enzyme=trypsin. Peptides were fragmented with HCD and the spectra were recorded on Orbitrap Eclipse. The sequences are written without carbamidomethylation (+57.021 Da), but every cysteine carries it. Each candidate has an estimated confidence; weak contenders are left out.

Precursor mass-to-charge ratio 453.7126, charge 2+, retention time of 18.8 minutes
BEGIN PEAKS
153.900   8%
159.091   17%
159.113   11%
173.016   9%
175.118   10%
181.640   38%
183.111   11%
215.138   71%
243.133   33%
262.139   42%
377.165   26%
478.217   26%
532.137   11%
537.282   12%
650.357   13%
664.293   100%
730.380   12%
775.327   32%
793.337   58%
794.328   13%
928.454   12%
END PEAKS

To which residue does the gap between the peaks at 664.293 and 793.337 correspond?
The residue mass of glutamate (E) is 129.043, which matches the gap of 129.044.

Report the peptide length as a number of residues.
Its length is 7 residues.

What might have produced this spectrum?
IEWTDDK, 99%

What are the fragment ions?
y2 at 262.139 | y3 at 377.165 | y4 at 478.217 | y5 at 664.293 | y6 at 793.337 | b2 at 243.133 | y6-H2O at 775.327 | a2 at 215.138 | imm W at 159.091

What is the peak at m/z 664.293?
What appears at m/z 664.293 is y5, namely the last 5 residues (WTDDK), charge 1+.